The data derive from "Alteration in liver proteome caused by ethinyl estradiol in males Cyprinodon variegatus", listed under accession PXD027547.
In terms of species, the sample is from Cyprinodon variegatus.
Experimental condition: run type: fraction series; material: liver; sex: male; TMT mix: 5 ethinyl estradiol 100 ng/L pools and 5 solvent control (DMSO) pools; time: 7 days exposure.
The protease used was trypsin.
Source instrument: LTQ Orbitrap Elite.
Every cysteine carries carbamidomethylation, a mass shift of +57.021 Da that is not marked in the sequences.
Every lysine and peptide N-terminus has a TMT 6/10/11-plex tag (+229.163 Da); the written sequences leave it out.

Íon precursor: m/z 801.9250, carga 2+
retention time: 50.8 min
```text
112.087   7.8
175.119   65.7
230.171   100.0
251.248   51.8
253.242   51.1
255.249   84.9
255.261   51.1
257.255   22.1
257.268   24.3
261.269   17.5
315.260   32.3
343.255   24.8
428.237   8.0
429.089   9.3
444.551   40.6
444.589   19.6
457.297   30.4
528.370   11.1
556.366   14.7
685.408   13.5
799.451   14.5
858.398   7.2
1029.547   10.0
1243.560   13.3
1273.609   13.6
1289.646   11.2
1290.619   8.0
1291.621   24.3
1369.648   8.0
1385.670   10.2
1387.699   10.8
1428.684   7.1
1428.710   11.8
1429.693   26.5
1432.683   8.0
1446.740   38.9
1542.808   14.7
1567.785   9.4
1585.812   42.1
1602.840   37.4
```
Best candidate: INVENTEENRR - secure, 99%
Modified residues: only the fixed ones; Elemental formula: C62[13C]4H112N21[15N]O24; Error: +1.9 ppm; Share of listed intensity explained: 38%; Backbone bonds with an ion: 7 of 10; Order not shown by the fragments: T6-E7, E8-R10
Identified fragments:
  175.119 y1
  343.255 b1
  457.297 b2
  556.366 b3
  685.408 b4
  799.451 b5
  1029.547 b7
  428.237 y3-NH3
  1243.560 y10-NH3
  315.260 a1
  528.370 a3
  1602.840 precursor
  112.087 imm R-NH3
  230.171 tag ion